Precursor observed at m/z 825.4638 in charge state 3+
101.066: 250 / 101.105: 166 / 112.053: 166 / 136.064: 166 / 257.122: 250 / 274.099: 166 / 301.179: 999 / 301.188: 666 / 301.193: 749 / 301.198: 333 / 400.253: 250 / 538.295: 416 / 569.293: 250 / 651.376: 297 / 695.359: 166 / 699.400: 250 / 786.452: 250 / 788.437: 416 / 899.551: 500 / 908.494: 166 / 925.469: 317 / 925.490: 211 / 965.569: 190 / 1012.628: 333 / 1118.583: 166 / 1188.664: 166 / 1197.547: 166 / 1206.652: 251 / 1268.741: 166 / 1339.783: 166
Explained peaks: 301.19 [y3 +PGK]; 400.25 [y4 +V]; 699.40 [y7 +GEL]; 1268.74 [y12]; 1339.78 [y13 +A]; 925.47 [b8]; 1206.65 [b11 +PLA]; 1118.58 [b10-NH3]
Assignment: AIQQQIENPLAQQILSGELVPGK [probable, 90%]
Molecular formula: C109H184N30O35
Error: +6.3 ppm
Matched intensity: 25%
Protein match: Chaperone protein ClpB (clpB, P63285)
Order taken from the database: A1-N8, P9-L10, Q12-S16, G17-L19, P21-K23

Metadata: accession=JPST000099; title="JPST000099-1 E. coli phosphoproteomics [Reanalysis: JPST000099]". The sample was prepared from Escherichia coli. Protein cleavage by trypsin. What were the spectra measured on? TripleTOF 5600.